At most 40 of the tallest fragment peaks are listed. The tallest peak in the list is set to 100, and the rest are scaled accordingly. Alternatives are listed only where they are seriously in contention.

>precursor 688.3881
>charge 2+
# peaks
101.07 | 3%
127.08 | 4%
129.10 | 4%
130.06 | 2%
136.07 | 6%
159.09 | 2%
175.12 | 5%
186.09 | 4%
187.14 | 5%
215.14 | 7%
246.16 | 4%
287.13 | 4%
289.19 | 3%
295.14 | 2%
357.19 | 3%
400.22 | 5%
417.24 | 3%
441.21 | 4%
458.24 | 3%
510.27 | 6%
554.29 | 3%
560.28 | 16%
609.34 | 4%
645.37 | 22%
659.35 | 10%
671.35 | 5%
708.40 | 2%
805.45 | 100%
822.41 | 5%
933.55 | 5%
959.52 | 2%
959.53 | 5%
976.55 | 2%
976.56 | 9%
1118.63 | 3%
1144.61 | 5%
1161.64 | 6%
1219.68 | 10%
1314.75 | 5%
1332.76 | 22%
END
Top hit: ITGQK(carb)PVVTYAR
Certainty: 0.90
Other contenders: none
Formula: C61H102N18O18 | Calculated monoisotopic mass: 1374.7619 Da | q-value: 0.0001 | Protein match: Large ribosomal subunit protein uL5 (rplE, Q9HWE7) | Precursor neutral mass: 1374.762 Da
Marked peaks: 101.07 is Imm-Q, 136.07 is Imm-Y, 175.12 is y1+, 186.09 is int GQ, 187.14 is a2+, 215.14 is b2+, 246.16 is y2+, 287.13 is int TGQ, 357.19 is int GQK(carb), 400.22 is b4+, 458.24 is int TGQK(carb), 510.27 is y4+, 554.29 is b5-NH3+, 609.34 is y5+, 708.40 is y6+, 805.45 is y7+, 959.53 is y8-NH3+, 976.56 is y8+, 1144.61 is y10-NH3+, 1161.64 is y10+

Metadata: The biological material was derived from Pseudomonas aeruginosa BWHPSA046. Sample details: strain: PAO1; material: total cell lysate; extract: streptavidin enrichment of desthiobiotin-clicked proteins. Peptides were produced with trypsin as the protease. The spectra were recorded on Q Exactive Plus. Fragments with a clear isotope pattern were recalculated as singly charged ions.